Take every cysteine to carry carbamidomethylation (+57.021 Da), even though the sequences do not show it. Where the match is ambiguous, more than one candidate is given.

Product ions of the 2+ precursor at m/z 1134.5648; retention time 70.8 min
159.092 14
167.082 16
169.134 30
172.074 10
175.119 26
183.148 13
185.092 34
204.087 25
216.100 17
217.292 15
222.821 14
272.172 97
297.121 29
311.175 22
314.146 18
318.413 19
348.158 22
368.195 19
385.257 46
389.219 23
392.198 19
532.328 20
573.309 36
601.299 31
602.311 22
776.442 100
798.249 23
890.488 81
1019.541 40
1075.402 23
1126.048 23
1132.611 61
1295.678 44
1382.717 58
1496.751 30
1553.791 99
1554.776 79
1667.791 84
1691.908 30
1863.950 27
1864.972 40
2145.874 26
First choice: PSYGPVNGNSYLENPFFIPR, probability 0.99
Theoretical neutral mass: 2267.1011 Da | Mass error: +6.1 ppm | Intensity explained: 66% | Cleavages seen: 16 of 19 | Observed mass: 2267.115 Da | Order taken from the database: P1-S2, P5-V6, P15-F16
Fragment ions: 776.442: y6+; 1553.791: y13+; 272.172: y2+; 1667.791: y14+; 890.488: y7+; 1132.611: y9+; 1382.717: y11+; 385.257: y3+; 1295.678: y10+; 1019.541: y8+; 185.092: b2+; 601.299: b6+; 1496.751: y12+; 1863.950: y16+; 175.119: y1+; 1126.048: p-NH3++; 348.158: b3+; 532.328: y4+; 368.195: int. GPVN; 392.198: int. PFF; 167.082: b2-H2O+; 172.074: int. NG

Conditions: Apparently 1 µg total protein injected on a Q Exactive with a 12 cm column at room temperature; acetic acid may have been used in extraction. Proteolysis was carried out with trypsin. Precursor fragmentation: HCD.